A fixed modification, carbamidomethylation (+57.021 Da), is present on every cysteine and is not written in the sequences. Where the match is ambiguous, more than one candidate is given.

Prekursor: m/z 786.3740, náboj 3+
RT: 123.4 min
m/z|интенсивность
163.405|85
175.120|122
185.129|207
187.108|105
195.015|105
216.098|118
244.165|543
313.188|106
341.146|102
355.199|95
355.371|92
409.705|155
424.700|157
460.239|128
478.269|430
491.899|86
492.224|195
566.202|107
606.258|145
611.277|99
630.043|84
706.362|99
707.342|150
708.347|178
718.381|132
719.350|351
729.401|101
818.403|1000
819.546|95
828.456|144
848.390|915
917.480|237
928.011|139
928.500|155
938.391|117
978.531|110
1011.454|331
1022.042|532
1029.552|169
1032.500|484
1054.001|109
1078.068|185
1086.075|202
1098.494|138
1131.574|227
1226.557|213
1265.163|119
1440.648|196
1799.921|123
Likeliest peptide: NRGYDIEYSQVDVPDQPSFK, near certain
PTMs: none; Chemical formula: C104H153N27O36; Mass error: +1.3 ppm; Intensity explained: 53%; Backbone bonds with an ion: 10 of 19; Source protein: ATP synthase gamma chain (atpG, Q99SF4); Position in protein: 128-147; Protein's organism: Staphylococcus aureus; Order taken from the database: N1-D5, P14-Q16, P17-K20
Peak identities:
  216.098 internal SQ
  341.146 internal PDQ
  409.705 y7++
  424.700 b7++
  478.269 y4+
  492.224 internal RGYD
  606.258 b5+
  719.350 b6+
  818.403 y7+
  848.390 b7+
  917.480 y8+
  1011.454 b8+
  1032.500 y9+
  1098.494 b9+
  1131.574 y10+
  1226.557 b10+
  1440.648 b12+

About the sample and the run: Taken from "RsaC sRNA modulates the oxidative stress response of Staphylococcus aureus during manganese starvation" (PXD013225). This one is from Staphylococcus aureus. The study examines how the atypical small RNA RsaC of Staphylococcus aureus controls the oxidative stress response, manganese import and nutritional immunity. Label-free proteomics compared cytoplasmic proteins of tested strains grown for 6 h in BHI or in manganese-depleted (chelex-treated) BHI with or without added MnCl2. Recorded for this sample: material: cytoplasmic proteins; method: label-free nanoLC-MS/MS. The peptides come from proteins digested with trypsin.